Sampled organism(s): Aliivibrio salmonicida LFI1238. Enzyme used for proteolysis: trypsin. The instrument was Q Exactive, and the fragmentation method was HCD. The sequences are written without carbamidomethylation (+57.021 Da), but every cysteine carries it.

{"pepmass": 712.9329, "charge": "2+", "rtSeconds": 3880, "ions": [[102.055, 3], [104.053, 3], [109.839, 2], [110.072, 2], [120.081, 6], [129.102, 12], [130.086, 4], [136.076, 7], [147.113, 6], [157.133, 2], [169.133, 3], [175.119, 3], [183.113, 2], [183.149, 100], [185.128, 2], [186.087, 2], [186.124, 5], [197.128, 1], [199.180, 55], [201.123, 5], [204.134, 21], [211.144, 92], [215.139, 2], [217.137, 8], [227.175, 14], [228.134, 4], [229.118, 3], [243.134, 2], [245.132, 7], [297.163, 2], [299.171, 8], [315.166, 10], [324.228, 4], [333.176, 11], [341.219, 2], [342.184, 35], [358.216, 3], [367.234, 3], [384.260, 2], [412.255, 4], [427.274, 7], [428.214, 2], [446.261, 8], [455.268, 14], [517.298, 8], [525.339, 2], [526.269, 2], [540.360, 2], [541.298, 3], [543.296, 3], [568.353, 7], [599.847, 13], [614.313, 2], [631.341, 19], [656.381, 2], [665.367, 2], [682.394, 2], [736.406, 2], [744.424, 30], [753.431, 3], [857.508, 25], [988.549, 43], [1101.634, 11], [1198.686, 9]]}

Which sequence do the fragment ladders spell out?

A precursor at m/z 712.9329 with charge 2+ means a neutral mass of 1423.851 Da.

y series | from C-terminus | start H2O + H+ (19.018):
y1 147.113: +128.095 = K
y2 204.134: +57.021 = G
y3 333.176: +129.042 = E
y4 446.261: +113.085 = L/I
y5 517.298: +71.037 = A
y6 631.341: +114.043 = N
y7 744.424: +113.083 = L/I
y8 857.508: +113.084 = L/I
y9 988.549: +131.041 = M
y10 1101.634: +113.085 = L/I
y11 1198.686: +97.052 = P
From the end of the y ladder to the whole peptide (MH+): 226.17 = tentatively L/I + L/I

b ions: N-terminus first, starting mass one proton (1.007):
b2 227.175: +226.168 = tentatively L/I + L/I
b3 324.228: +97.053 = P
b5 568.353: +244.125 = a gap that could be F + P, or L/I + M

These steps get as far as <226.168>PLMLLNALEGK, leaving the gaps open. L is written for L/I.

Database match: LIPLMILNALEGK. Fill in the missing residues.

LI weighs 226.168, for the gap of 226.168.
Total: 1423.847 Da calculated, 1423.851 Da from the precursor.

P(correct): 99%
What each peak is:
183.149	int. IP-28
211.144	int. IP
199.180	a2
988.549	y9
342.184	int. PLM
744.424	y7
857.508	y8
204.134	y2
631.341	y6
227.175	b2
455.268	int. IPLM
599.847	y11^2
129.102	y1-18
333.176	y3
1101.634	y10
315.166	y3-18
1198.686	y11
517.298	y5
299.171	int. LNA
446.261	y4
217.137	int. LM-28
245.132	int. LM
568.353	b5
147.113	y1
186.124	y2-18
412.255	int. ILNA
324.228	b3
228.134	int. LN
130.086	y1-17
104.053	imm M
358.216	int. LMI
102.055	imm E
243.134	int. LE
185.128	int. AL
428.214	int. NALE
540.360	a5
341.219	int. ILN
157.133	int. AL-28
186.087	int. NA
215.139	int. LE-28
614.313	y6-17
682.394	int. PLMILN